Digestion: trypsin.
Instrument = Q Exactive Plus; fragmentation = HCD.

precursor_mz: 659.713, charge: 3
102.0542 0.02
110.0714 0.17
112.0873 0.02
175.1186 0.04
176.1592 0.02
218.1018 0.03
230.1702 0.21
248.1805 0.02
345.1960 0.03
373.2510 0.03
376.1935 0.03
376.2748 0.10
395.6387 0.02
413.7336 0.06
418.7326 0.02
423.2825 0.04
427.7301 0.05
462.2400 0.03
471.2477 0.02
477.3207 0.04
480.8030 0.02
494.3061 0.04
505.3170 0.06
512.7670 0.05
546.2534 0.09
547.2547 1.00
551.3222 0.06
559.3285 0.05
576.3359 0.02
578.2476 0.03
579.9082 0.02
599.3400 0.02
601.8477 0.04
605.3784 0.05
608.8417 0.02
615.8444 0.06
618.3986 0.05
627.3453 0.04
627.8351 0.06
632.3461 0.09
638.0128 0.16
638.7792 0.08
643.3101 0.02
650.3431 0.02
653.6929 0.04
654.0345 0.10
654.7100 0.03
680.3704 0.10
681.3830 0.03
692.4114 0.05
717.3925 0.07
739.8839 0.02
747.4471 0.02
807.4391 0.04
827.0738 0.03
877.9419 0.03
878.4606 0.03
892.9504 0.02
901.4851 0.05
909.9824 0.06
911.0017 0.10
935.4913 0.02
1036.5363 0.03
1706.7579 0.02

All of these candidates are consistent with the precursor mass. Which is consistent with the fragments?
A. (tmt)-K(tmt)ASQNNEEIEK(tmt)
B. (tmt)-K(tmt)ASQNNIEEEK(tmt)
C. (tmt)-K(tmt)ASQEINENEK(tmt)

A, namely (tmt)-K(tmt)ASQNNEEIEK(tmt). Counting the matched b and y ions gives 9 for A, 5 for B and 3 for C.

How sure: 99%
Explained peaks:
immonium E 102.0542
intact tag 230.1702
b3^2 373.2510
y1 376.2748
b5^2 494.3061
y2 505.3170
b6^2 551.3222
b7^2 615.8444
y3 618.3986
parent-NH3^3 654.0345
b8^2 680.3704
y4 747.4471